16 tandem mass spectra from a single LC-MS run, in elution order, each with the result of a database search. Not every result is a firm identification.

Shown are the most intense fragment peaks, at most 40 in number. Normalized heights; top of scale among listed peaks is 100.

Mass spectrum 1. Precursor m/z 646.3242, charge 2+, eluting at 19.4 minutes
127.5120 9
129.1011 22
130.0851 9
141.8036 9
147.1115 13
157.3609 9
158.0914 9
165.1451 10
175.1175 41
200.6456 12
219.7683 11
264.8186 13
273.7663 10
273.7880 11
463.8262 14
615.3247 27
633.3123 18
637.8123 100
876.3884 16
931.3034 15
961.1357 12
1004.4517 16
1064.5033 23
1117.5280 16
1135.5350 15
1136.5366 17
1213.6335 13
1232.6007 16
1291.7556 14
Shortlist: {"RANQYNEQIR": 0.99}
Matched peaks: 175.1175: y_1 +R; 1064.5033: y_8; 1135.5350: y_9 +A; 876.3884: b_7; 1004.4517: b_8 +Q; 1117.5280: b_9 +I; 158.0914: y_1-NH3; 637.8123: parent-NH3++; 1136.5366: y_9 iso1

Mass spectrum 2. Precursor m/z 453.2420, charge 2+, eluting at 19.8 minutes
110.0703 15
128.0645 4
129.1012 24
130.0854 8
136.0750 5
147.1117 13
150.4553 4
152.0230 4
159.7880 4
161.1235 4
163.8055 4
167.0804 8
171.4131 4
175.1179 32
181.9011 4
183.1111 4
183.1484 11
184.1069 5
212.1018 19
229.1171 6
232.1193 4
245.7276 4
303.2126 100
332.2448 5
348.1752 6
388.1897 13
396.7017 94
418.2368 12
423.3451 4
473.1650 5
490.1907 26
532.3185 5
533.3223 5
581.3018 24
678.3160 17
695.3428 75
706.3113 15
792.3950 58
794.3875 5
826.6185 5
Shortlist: {"LPNYDKR": 0.99}
Matched peaks: 175.1179: y_1 +R; 303.2126: y_2 +K; 418.2368: y_3 +D; 581.3018: y_4 +Y; 695.3428: y_5 +N; 348.1752: y_5++; 792.3950: y_6 +P; 396.7017: y_6++; 678.3160: y_5-NH3; 388.1897: y_6-NH3++; 183.1484: a_2; 184.1069: internal-PN-CO; 212.1018: internal-PN; 490.1907: internal-PNYD; 136.0750: Imm-Y

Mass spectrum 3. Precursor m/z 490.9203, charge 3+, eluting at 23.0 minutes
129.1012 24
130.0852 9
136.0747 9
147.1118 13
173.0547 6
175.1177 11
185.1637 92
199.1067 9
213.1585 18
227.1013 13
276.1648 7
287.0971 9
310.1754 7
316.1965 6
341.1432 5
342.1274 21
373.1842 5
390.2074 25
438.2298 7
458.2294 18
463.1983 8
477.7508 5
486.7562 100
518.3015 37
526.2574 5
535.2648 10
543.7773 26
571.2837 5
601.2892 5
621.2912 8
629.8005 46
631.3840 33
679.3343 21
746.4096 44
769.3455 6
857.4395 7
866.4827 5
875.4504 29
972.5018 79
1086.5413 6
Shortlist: {"IVGDNPEDIKNTR": 0.99}
Matched peaks: 175.1177: y_1 +R; 276.1648: y_2 +T; 390.2074: y_3 +N; 518.3015: y_4 +K; 631.3840: y_5 +I; 316.1965: y_5++; 746.4096: y_6 +D; 875.4504: y_7 +E; 438.2298: y_7++; 972.5018: y_8 +P; 486.7562: y_8++; 1086.5413: y_9 +N; 543.7773: y_9++; 601.2892: y_10++ +D; 629.8005: y_11++ +G; 679.3343: y_12++ +V; 213.1585: b_2 +IV; 373.1842: y_3-NH3; 857.4395: y_7-H2O; 477.7508: y_8-H2O++; 535.2648: y_9-NH3++; 621.2912: y_11-NH3++; 185.1637: a_2; 173.0547: internal-GD; 199.1067: internal-PE-CO; 227.1013: internal-PE; 287.0971: internal-GDN; 341.1432: internal-NPE; 342.1274: internal-PED

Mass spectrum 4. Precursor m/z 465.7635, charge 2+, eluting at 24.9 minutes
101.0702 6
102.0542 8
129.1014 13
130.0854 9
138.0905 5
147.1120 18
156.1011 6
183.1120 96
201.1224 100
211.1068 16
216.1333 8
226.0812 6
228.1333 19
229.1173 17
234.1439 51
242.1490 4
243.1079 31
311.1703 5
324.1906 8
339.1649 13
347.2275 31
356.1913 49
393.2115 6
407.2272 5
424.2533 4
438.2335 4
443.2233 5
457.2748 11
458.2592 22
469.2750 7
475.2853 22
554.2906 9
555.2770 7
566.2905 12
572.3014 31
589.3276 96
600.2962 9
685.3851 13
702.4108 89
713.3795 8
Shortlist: {"EVLNQLSK": 0.99}
Matched peaks: 147.1120: y_1 +K; 234.1439: y_2 +S; 347.2275: y_3 +L; 475.2853: y_4 +Q; 589.3276: y_5 +N; 702.4108: y_6 +L; 229.1173: b_2 +EV; 129.1014: y_1-H2O; 130.0854: y_1-NH3; 216.1333: y_2-H2O; 457.2748: y_4-H2O; 458.2592: y_4-NH3; 572.3014: y_5-NH3; 685.3851: y_6-NH3; 211.1068: b_2-H2O; 324.1906: b_3-H2O; 438.2335: b_4-H2O; 566.2905: b_5-H2O; 102.0542: a_1; 201.1224: a_2; 228.1333: internal-LN; 242.1490: internal-QL; 243.1079: internal-NQ; 356.1913: internal-LNQ; 443.2233: internal-NQLS; 469.2750: internal-LNQL; 101.0702: Imm-Q

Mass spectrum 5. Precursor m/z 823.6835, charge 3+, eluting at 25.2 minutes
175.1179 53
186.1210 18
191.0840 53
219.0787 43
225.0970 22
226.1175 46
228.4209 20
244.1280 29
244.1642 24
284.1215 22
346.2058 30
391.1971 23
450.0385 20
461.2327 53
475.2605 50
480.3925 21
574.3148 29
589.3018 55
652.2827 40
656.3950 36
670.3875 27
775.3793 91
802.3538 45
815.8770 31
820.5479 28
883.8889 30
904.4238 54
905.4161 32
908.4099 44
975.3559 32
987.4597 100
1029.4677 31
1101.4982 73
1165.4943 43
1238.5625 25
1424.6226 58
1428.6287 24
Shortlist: {"M[Oxidation]AEDKNYLADHNM[Oxidation]EWNGGSVR": 0.90}
Matched peaks: 175.1179: y_1 +R; 475.2605: y_5; 589.3018: y_6 +N; 775.3793: y_7 +W; 904.4238: y_8 +E; 1165.4943: y_10 +NM[Oxidation]; 219.0787: b_2 +M[Oxidation]A; 987.4597: y_9-CH4SO; 1101.4982: y_10-CH4SO; 1238.5625: y_11-CH4SO; 1424.6226: y_13-CH4SO; 284.1215: b_3-CH4SO; 191.0840: a_2; 802.3538: parent-CH4SO+++; 226.1175: internal-GSV-H2O; 244.1280: internal-GSV; 391.1971: internal-NYL

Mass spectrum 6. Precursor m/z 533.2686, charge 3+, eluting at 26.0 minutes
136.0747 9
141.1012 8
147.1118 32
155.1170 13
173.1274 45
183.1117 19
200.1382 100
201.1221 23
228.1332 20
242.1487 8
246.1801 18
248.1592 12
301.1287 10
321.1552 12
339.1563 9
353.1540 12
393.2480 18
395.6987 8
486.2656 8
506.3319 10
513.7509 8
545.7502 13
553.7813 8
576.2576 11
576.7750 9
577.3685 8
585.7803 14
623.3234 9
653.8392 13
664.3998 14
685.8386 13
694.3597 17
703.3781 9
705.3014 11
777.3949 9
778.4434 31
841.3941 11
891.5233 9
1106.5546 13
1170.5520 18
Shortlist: {"NISITDLM[Oxidation]AHTHTK": 0.99}
Matched peaks: 147.1118: y_1 +K; 248.1592: y_2 +T; 486.2656: y_4 +TH; 623.3234: y_5 +H; 694.3597: y_6 +A; 841.3941: y_7 +M[Oxidation]; 1170.5520: y_10 +TDL; 585.7803: y_10++; 685.8386: y_12++ +SI; 228.1332: b_2 +NI; 777.3949: y_7-CH4SO; 1106.5546: y_10-CH4SO; 553.7813: y_10-CH4SO++; 576.7750: y_10-H2O++; 653.8392: y_12-CH4SO++; 200.1382: a_2; 173.1274: internal-IS-CO; 183.1117: internal-IS-H2O; 201.1221: internal-IS

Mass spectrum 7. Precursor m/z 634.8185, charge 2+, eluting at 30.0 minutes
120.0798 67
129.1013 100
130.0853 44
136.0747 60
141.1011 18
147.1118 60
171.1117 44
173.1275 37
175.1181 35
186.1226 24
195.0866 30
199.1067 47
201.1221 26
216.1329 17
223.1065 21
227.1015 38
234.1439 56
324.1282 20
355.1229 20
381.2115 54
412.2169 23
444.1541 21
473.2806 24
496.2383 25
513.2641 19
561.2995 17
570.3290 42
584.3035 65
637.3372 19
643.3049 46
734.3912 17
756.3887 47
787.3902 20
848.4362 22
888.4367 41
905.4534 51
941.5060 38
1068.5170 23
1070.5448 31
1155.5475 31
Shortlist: {"ISYGNNFALNR": 0.99}
Matched peaks: 175.1181: y_1 +R; 473.2806: y_4 +ALN; 734.3912: y_6 +NF; 848.4362: y_7 +N; 905.4534: y_8 +G; 1068.5170: y_9 +Y; 1155.5475: y_10 +S; 201.1221: b_2 +IS; 173.1275: a_2; 120.0798: Imm-F; 136.0747: Imm-Y

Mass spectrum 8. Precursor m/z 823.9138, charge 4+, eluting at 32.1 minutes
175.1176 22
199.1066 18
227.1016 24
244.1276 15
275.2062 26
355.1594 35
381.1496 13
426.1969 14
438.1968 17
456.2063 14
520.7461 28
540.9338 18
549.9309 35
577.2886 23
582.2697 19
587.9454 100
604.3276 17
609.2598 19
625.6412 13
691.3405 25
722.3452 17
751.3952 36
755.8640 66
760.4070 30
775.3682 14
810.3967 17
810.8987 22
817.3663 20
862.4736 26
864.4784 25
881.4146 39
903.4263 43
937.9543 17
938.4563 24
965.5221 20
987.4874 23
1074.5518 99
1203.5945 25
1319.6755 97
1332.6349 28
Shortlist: {"KPNANSYQHLIDEHNLVPEQTLFVDDKK": 0.99}
Matched peaks: 275.2062: y_2 +KK; 604.3276: y_5 +VDD; 751.3952: y_6 +F; 864.4784: y_7 +L; 965.5221: y_8 +T; 1319.6755: y_11 +PEQ; 775.3682: b_7; 903.4263: b_8 +Q; 520.7461: b_9++ +H; 577.2886: b_10++ +L; 691.3405: b_12++ +ID; 755.8640: b_13++ +E; 549.9309: b_14+++ +H; 881.4146: b_15++ +N; 587.9454: b_15+++; 937.9543: b_16++ +L; 625.6412: b_16+++; 987.4874: b_17++ +V; 810.3967: b_21+++; 244.1276: y_4-H2O++; 199.1066: internal-PE-CO; 227.1016: internal-PE; 355.1594: internal-PEQ; 381.1496: internal-EHN; 456.2063: internal-PEQT; 938.4563: b_16++ iso1

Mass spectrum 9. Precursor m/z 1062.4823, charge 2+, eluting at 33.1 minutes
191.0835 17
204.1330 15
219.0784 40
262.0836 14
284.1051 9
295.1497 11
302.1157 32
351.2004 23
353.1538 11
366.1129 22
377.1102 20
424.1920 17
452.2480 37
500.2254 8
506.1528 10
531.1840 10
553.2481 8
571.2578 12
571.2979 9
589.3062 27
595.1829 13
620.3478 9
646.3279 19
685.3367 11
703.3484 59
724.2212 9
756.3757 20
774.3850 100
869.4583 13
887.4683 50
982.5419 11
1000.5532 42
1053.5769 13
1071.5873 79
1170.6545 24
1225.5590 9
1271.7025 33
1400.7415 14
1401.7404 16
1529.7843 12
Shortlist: {"M[Oxidation]AM[Oxidation]NDEETVALIAGGHTFGK": 0.99}
Matched peaks: 204.1330: y_2 +GK; 351.2004: y_3 +F; 452.2480: y_4 +T; 589.3062: y_5 +H; 646.3279: y_6 +G; 703.3484: y_7 +G; 774.3850: y_8 +A; 887.4683: y_9 +I; 1000.5532: y_10 +L; 1071.5873: y_11 +A; 1170.6545: y_12 +V; 1271.7025: y_13 +T; 1400.7415: y_14 +E; 1529.7843: y_15 +E; 219.0784: b_2 +M[Oxidation]A; 366.1129: b_3 +M[Oxidation]; 595.1829: b_5 +ND; 724.2212: b_6 +E; 571.2979: y_5-H2O; 685.3367: y_7-H2O; 756.3757: y_8-H2O; 869.4583: y_9-H2O; 982.5419: y_10-H2O; 1053.5769: y_11-H2O; 302.1157: b_3-CH4SO; 531.1840: b_5-CH4SO; 191.0835: a_2; 262.0836: internal-M[Oxidation]N; 353.1538: internal-GGHT; 377.1102: internal-M[Oxidation]ND; 506.1528: internal-M[Oxidation]NDE; 1401.7404: y_14 iso1

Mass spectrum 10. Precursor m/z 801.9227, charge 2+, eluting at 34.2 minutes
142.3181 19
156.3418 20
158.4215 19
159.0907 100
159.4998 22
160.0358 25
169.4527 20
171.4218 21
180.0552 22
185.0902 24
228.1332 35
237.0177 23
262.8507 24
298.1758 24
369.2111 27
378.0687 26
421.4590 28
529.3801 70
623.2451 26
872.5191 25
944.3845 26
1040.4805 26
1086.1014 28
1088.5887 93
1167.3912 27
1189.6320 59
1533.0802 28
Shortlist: {"LNWTSEEVDLRLK": 0.90}
Matched peaks: 529.3801: y_4; 872.5191: y_7 +EVD; 1088.5887: y_9 +SE; 1189.6320: y_10 +T; 228.1332: b_2 +LN; 159.0907: Imm-W

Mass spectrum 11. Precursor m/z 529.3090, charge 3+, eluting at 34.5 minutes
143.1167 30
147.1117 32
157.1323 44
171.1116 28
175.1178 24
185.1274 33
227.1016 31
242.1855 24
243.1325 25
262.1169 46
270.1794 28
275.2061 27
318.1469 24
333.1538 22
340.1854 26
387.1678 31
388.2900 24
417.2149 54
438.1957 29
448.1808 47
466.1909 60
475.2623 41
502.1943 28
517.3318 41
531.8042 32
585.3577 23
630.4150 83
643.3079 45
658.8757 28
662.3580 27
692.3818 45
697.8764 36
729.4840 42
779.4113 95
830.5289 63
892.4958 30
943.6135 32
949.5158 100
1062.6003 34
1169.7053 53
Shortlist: {"VGIM[Oxidation]PEITVIELKK": 0.99}
Matched peaks: 147.1117: y_1 +K; 275.2061: y_2 +K; 388.2900: y_3 +L; 517.3318: y_4 +E; 630.4150: y_5 +I; 729.4840: y_6 +V; 830.5289: y_7 +T; 943.6135: y_8 +I; 1169.7053: y_10 +PE; 585.3577: y_10++; 658.8757: y_11++ +M[Oxidation]; 270.1794: b_3 +VGI; 417.2149: b_4 +M[Oxidation]; 643.3079: b_6 +PE; 242.1855: a_3; 318.1469: internal-GIM[Oxidation]; 340.1854: internal-PEI

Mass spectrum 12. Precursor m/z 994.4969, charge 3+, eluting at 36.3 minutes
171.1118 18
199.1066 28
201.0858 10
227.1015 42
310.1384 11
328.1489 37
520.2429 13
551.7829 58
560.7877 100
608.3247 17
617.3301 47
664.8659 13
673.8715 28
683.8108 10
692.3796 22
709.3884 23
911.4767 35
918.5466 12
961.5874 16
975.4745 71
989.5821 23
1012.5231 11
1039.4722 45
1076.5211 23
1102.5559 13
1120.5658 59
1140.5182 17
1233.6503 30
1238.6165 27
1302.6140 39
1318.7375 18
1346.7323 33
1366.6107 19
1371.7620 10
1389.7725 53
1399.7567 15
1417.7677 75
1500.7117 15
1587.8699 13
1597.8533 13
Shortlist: {"EALDHGLRIDILAPTPETPSM[Oxidation]TM[Oxidation]ALEK": 0.90}
Matched peaks: 1039.4722: y_9; 520.2429: y_9++; 1140.5182: y_10 +T; 1366.6107: y_12 +PE; 683.8108: y_12++; 201.0858: b_2 +EA; 1120.5658: b_10; 560.7877: b_10++; 1233.6503: b_11 +I; 617.3301: b_11++; 1346.7323: b_12 +L; 673.8715: b_12++; 1417.7677: b_13 +A; 709.3884: b_13++; 975.4745: y_9-CH4SO; 1076.5211: y_10-CH4SO; 1302.6140: y_12-CH4SO; 1500.7117: y_14-CH4SO; 1102.5559: b_10-H2O; 551.7829: b_10-H2O++; 608.3247: b_11-H2O++; 664.8659: b_12-H2O++; 1399.7567: b_13-H2O; 1597.8533: b_15-H2O; 1318.7375: a_12; 1389.7725: a_13; 171.1118: internal-GL; 199.1066: internal-PT; 227.1015: internal-PE; 310.1384: internal-TPE-H2O; 328.1489: internal-TPE

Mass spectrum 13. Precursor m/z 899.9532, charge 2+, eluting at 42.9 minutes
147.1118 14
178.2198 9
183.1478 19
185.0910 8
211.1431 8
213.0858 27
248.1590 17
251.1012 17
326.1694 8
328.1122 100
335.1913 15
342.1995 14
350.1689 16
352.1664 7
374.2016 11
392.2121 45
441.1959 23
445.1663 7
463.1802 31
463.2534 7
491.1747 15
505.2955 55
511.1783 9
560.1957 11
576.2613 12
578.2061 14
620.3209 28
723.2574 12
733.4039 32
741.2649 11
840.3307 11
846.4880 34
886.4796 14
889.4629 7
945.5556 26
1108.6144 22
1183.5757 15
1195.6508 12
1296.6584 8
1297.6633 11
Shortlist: {"LPDDYSYVILDIGSTK": 0.99}
Matched peaks: 147.1118: y_1 +K; 248.1590: y_2 +T; 335.1913: y_3 +S; 392.2121: y_4 +G; 505.2955: y_5 +I; 620.3209: y_6 +D; 733.4039: y_7 +L; 846.4880: y_8 +I; 945.5556: y_9 +V; 1108.6144: y_10 +Y; 1195.6508: y_11 +S; 211.1431: b_2 +LP; 326.1694: b_3 +D; 441.1959: b_4 +D; 374.2016: y_4-H2O; 183.1478: a_2; 185.0910: internal-PD-CO; 213.0858: internal-PD; 251.1012: internal-YS; 328.1122: internal-PDD; 342.1995: internal-ILD; 350.1689: internal-SYV; 463.2534: internal-SYVI; 491.1747: internal-PDDY; 578.2061: internal-PDDYS; 741.2649: internal-PDDYSY

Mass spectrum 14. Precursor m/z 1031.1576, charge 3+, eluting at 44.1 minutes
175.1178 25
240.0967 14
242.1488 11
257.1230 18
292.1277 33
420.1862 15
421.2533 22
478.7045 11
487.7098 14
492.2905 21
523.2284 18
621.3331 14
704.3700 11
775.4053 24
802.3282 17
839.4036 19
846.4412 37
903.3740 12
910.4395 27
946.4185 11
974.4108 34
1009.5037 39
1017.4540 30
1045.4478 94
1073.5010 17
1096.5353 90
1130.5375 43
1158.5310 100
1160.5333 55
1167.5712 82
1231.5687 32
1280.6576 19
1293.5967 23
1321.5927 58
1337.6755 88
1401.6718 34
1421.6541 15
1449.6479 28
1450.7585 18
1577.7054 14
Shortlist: {"AEDRNSETAALYQQLGLASYAAM[Oxidation]EAFVR": 0.99}
Matched peaks: 175.1178: y_1 +R; 421.2533: y_3 +FV; 492.2905: y_4 +A; 621.3331: y_5 +E; 839.4036: y_7 +AM[Oxidation]; 910.4395: y_8 +A; 1073.5010: y_9 +Y; 1160.5333: y_10 +S; 1231.5687: y_11 +A; 1401.6718: y_13 +GL; 802.3282: b_7; 903.3740: b_8 +T; 974.4108: b_9 +A; 487.7098: b_9++; 1045.4478: b_10 +A; 523.2284: b_10++; 1158.5310: b_11 +L; 1321.5927: b_12 +Y; 1449.6479: b_13 +Q; 1577.7054: b_14 +Q; 704.3700: y_6-CH4SO; 775.4053: y_7-CH4SO; 846.4412: y_8-CH4SO; 1009.5037: y_9-CH4SO; 1096.5353: y_10-CH4SO; 1167.5712: y_11-CH4SO; 1280.6576: y_12-CH4SO; 1337.6755: y_13-CH4SO; 1450.7585: y_14-CH4SO; 478.7045: b_9-H2O++; 946.4185: a_9; 1017.4540: a_10; 1130.5375: a_11; 1293.5967: a_12; 1421.6541: a_13; 242.1488: internal-QL; 257.1230: internal-QQ; 292.1277: internal-YQ; 420.1862: internal-YQQ

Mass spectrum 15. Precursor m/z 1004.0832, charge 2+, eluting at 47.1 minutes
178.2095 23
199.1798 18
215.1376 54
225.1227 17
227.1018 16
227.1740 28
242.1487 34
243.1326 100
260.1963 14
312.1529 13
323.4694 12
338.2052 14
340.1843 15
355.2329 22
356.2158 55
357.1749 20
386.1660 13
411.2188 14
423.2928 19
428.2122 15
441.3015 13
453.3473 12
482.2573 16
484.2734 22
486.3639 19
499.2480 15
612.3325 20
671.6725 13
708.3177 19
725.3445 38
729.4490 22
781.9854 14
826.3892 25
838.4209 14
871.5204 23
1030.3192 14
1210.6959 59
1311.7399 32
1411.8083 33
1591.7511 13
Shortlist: {"ELLLQVTPEIAANEILLK": 0.90}
Matched peaks: 260.1963: y_2 +LK; 486.3639: y_4 +IL; 729.4490: y_6 +NE; 871.5204: y_8 +AA; 1210.6959: y_11 +PEI; 1311.7399: y_12 +T; 243.1326: b_2 +EL; 356.2158: b_3 +L; 225.1227: b_2-H2O; 338.2052: b_3-H2O; 215.1376: a_2; 199.1798: internal-LL-CO; 227.1018: internal-PE; 227.1740: internal-LL; 242.1487: internal-LQ; 340.1843: internal-PEI; 355.2329: internal-LLQ; 357.1749: internal-NEI; 386.1660: internal-AANE; 411.2188: internal-PEIA; 428.2122: internal-ANEI; 482.2573: internal-PEIAA

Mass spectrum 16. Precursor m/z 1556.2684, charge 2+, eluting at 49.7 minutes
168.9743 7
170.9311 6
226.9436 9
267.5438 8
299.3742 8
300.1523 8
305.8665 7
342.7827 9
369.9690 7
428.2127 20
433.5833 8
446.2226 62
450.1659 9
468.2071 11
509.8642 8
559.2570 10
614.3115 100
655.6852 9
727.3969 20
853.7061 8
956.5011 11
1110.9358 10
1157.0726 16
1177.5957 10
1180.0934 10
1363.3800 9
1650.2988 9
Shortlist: {"GLEQVEIQAGDAFNADIAEAITQIPAPSDK": 0.60, "another sequence or form": 0.40}
Matched peaks: 446.2226: y_4; 614.3115: y_6 +PA; 727.3969: y_7 +I; 956.5011: y_9 +TQ; 300.1523: b_3 +GLE; 428.2127: b_4 +Q; 468.2071: internal-PAPSD

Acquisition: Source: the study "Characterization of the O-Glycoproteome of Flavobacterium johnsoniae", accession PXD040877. Taxon: Flavobacterium johnsoniae UW101. Sample conditions: strain: UW101; material: soluble fraction; extract: SDS-PAGE gel bands, trypsin digest. Proteins were proteolysed with trypsin. MS used: Orbitrap Fusion Lumos.